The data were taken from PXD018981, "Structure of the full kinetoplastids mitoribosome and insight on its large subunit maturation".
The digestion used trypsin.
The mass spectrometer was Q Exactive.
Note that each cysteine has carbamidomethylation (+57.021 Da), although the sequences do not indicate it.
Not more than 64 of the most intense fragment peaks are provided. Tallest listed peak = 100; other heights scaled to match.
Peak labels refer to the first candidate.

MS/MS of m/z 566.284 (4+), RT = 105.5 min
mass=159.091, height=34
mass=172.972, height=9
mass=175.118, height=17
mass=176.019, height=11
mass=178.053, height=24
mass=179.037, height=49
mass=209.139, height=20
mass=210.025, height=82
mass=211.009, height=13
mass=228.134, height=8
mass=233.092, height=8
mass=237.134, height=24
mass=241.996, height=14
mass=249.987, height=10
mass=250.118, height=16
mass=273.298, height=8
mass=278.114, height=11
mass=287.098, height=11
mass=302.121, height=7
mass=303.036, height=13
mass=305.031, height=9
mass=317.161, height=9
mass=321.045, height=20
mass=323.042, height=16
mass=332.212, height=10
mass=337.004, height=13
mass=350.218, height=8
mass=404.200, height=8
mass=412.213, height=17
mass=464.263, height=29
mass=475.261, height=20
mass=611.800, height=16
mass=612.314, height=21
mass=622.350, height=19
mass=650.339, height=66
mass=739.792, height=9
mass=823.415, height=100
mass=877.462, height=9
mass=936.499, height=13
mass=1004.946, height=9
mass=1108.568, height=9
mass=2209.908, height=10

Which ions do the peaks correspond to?
- 175.118: y1
- 475.261: y4
- 612.314: y5
- 823.415: y7
- 412.213: y7 2+
- 936.499: y8
- 611.800: y11 2+
- 237.134: b2
- 350.218: b3
- 464.263: b4
- 650.339: b5
- 877.462: b7
- 332.212: b3-H2O
- 317.161: b5-NH3 2+
- 209.139: a2
- 228.134: int. LN
- 250.118: int. NY-CO
- 278.114: int. NY
- 287.098: int. DGN
- 159.091: W immonium

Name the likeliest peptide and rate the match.
HVLNWLNYDGNLPNHNSVR (99%)

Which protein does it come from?
Uncharacterized protein (C3747_110g63, A0A2V2WDT7, Trypanosoma cruzi), residues 278 to 296.